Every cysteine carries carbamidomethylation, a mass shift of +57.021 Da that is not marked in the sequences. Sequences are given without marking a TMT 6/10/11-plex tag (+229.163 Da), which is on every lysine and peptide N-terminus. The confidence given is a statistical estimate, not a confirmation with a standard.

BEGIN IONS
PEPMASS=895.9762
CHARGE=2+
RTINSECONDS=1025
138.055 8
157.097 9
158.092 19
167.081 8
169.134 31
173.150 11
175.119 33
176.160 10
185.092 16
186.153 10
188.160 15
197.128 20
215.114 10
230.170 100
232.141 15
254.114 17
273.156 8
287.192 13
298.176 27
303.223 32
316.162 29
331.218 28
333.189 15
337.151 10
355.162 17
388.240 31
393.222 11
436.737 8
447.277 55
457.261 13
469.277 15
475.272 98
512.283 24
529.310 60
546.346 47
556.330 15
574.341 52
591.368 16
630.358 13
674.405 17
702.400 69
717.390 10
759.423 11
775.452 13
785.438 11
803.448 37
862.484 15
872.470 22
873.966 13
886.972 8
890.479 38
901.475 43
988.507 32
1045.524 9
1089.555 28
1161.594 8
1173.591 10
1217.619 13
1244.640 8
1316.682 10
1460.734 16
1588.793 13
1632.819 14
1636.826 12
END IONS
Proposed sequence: TGSVQTSPSSTPVTGR 0.99
Monoisotopic mass: 1789.9373 Da
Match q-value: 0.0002
Protein match: Regulating synaptic membrane exocytosis protein 2 (Rims2, Q9JIS1)
Position in protein: 1100-1115
Neutral mass: 1789.938 Da
Stretches of unproven order: P8-S9, P12-V13
Annotation: [(157.097, "int(SP-CO)"), (158.092, "y1-NH3"), (167.081, "int(SP-H2O)"), (169.134, "int(PV-CO)"), (175.119, "y1"), (185.092, "int(SP)"), (197.128, "int(PV)"), (215.114, "y2-NH3"), (230.170, "whole tag"), (232.141, "y2"), (298.176, "int(TPV)"), (303.223, "a1"), (316.162, "y3-NH3"), (331.218, "b1"), (333.189, "y3"), (388.240, "b2"), (447.277, "a3"), (457.261, "b3-H2O"), (475.272, "b3"), (512.283, "y5-NH3"), (529.310, "y5"), (546.346, "a4"), (556.330, "b4-H2O"), (574.341, "b4"), (630.358, "y6"), (674.405, "a5"), (702.400, "b5"), (717.390, "y7"), (775.452, "a6"), (785.438, "b6-H2O"), (803.448, "b6"), (862.484, "a7"), (872.470, "b7-H2O"), (886.972, "prec-H2O²⁺"), (890.479, "b7"), (901.475, "y9"), (988.507, "y10"), (1089.555, "y11"), (1161.594, "b10"), (1217.619, "y12"), (1244.640, "b11-H2O"), (1316.682, "y13"), (1460.734, "y15")]

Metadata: Source species: Rattus norvegicus. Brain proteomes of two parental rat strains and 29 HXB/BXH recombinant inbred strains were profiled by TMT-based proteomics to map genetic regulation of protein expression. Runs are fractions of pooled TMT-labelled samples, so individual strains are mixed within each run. The protease used was trypsin. MS2 spectra: HCD, acquired on Orbitrap Fusion.